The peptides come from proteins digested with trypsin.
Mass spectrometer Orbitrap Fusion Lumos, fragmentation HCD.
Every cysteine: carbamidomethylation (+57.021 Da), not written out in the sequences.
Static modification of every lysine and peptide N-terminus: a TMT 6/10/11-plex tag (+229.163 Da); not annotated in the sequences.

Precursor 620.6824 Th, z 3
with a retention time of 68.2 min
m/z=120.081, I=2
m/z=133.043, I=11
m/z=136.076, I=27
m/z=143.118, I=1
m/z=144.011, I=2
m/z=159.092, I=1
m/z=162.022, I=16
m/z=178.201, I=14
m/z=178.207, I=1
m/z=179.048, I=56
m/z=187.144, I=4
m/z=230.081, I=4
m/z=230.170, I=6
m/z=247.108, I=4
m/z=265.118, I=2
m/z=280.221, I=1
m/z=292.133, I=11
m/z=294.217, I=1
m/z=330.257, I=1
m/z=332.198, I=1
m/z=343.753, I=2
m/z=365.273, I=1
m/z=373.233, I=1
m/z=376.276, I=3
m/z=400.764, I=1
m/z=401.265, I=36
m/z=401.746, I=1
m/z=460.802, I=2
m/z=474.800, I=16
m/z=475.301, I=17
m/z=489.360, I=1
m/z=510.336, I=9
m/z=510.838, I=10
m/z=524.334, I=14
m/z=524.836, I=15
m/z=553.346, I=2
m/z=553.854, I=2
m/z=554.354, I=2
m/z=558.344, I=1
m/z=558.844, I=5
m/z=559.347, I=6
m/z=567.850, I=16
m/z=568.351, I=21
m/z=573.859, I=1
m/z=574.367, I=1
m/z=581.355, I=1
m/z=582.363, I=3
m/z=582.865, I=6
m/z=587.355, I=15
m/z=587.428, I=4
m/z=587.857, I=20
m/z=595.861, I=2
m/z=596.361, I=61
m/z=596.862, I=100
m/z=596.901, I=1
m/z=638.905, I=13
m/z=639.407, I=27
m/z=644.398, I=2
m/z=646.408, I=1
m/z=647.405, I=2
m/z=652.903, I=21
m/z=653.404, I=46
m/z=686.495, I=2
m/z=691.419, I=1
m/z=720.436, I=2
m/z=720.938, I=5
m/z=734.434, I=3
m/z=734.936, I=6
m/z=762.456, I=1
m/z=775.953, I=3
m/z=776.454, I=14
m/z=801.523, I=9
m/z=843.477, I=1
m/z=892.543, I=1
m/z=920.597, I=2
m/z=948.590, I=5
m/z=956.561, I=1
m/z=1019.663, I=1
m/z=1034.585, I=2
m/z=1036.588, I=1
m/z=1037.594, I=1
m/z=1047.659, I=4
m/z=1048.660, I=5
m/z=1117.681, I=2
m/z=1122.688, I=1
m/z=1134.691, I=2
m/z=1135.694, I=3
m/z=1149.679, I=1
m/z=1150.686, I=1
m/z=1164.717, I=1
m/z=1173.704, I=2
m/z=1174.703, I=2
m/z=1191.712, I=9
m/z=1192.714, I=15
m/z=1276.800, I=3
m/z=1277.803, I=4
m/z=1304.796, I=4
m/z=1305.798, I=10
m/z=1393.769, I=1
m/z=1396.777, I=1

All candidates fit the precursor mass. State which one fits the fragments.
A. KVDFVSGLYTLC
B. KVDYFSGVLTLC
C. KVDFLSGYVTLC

Candidate A.

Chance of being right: 0.99
Peaks accounted for: 120.081 imm(F), 133.043 imm(C(cam)), 136.076 imm(Y), 179.048 y1, 230.170 intact tag, 247.108 internal YT-H2O, 265.118 internal YT, 292.133 y2, 294.217 b1²⁺, 343.753 b2²⁺, 401.265 b3²⁺, 474.800 b4²⁺, 475.301 b4²⁺ iso1, 524.334 b5²⁺, 524.836 b5²⁺ iso1, 558.844 b6-H2O²⁺, 559.347 b6-H2O²⁺ iso1, 567.850 b6²⁺, 568.351 b6²⁺ iso1, 587.355 b7-H2O²⁺, 587.428 b1, 587.857 b7-H2O²⁺ iso1, 596.361 b7²⁺, 652.903 b8²⁺, 686.495 b2, 734.434 b9²⁺, 775.953 b10-H2O²⁺, 801.523 b3, 920.597 a4, 948.590 b4, 1019.663 a5, 1047.659 b5, 1048.660 b5 iso1, 1134.691 b6, 1135.694 b6 iso1, 1173.704 b7-H2O, 1174.703 b7-H2O iso1, 1191.712 b7, 1276.800 a8, 1304.796 b8